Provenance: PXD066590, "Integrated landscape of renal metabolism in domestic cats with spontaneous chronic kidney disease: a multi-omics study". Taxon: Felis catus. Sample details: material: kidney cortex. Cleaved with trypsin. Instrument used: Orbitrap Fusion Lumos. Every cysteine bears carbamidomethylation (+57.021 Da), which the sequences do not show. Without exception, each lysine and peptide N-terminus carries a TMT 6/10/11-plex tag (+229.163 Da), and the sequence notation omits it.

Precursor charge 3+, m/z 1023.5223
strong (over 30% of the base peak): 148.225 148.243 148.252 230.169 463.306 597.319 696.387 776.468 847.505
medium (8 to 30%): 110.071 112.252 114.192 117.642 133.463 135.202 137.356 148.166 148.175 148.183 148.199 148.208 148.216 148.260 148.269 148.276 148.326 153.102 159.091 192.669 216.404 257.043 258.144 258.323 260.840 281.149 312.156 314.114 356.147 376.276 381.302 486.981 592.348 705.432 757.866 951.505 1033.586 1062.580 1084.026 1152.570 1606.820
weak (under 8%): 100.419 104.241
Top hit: HTEVPAGACPVDPFEAQWAALESK, 90%
Calculated mass: 3067.5479 Da
Error: -0.9 ppm
Matched intensity: 39%
Cleavages seen: 10 of 23
Protein: Protein numb homolog (NUMB, A0ABI7ZKK3)
Observed mass: 3067.545 Da
Residues whose order the peaks leave open: H1-E3, P5-C9, P10-Q17
What each peak is: 110.071 (Imm-H), 159.091 (Imm-W), 230.169 (intact tag), 312.156 (internal-PVD), 376.276 (y1), 463.306 (y2), 592.348 (y3), 597.319 (b3), 696.387 (b4), 705.432 (y4), 776.468 (y5), 847.505 (y6), 1033.586 (y7), 1152.570 (b9)